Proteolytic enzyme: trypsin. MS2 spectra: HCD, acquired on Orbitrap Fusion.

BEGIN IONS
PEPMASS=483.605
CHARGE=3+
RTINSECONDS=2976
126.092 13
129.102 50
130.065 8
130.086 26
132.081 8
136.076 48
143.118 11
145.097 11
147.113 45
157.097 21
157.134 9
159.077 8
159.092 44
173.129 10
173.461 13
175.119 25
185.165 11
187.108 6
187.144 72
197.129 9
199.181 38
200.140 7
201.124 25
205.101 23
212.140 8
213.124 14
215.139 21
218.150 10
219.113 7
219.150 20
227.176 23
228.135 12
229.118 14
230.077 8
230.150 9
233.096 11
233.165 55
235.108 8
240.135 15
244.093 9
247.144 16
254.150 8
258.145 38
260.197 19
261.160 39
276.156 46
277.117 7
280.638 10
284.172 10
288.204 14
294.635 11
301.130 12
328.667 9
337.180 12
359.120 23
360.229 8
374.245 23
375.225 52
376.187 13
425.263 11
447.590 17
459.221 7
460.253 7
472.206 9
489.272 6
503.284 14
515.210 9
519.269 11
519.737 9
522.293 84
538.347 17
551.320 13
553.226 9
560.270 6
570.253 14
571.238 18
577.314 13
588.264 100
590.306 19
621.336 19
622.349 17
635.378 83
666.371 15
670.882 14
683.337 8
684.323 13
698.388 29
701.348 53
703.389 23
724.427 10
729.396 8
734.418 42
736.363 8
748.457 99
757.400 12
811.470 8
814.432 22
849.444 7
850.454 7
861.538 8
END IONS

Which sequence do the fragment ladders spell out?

Charge 3+ and m/z 483.605 put the neutral mass of the precursor at 1447.793 Da.

y ions read from the C-terminal end; the starting point is water plus a proton (19.018):
y1 147.113: +128.095 = K
y2 276.156: +129.043 = E
y3 375.225: +99.069 = V
y4 522.293: +147.068 = F
y5 635.378: +113.085 = L/I
y6 748.457: +113.079 = L/I
y7 861.538: +113.081 = L/I
From the last y ion to the whole peptide (MH+): 587.26 = residues not identified by this step

b fragments, read from the N-terminus, starting with one proton (1.007):
b2 230.150: +229.143 = a gap, perhaps K + T
b4 459.221: +229.071 = a gap, perhaps D + N
b5 588.264: +129.043 = E
b6 701.348: +113.084 = L/I
b7 814.432: +113.084 = L/I

Together the steps give <229.143><229.071>ELLLFVEK, with each open stretch written as its mass. L = Leu or Ile.

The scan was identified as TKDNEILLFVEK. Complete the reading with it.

- TK: calculated 229.143, observed 229.143
- DN: calculated 229.070, observed 229.071
The whole peptide comes to 1447.792 Da, against 1447.793 measured.

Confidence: high
What each peak is: 588.264 -> b5; 748.457 -> y6; 522.293 -> y4; 635.378 -> y5; 701.348 -> b6; 375.225 -> y3; 129.102 -> y1-18; 276.156 -> y2; 147.113 -> y1; 258.145 -> y2-18; 130.086 -> y1-17; 374.245 -> int(LLF); 359.120 -> int(DNE); 814.432 -> b7; 571.238 -> b5-17; 570.253 -> b5-18; 213.124 -> b2-17; 684.323 -> b6-17; 376.187 -> int(FVE); 294.635 -> b5(2+); 230.150 -> b2; 472.206 -> int(DNEI); 683.337 -> b6-18; 212.140 -> b2-18; 861.538 -> y7; 360.229 -> int(LFV); 459.221 -> b4; 560.270 -> a5; 489.272 -> int(LFVE)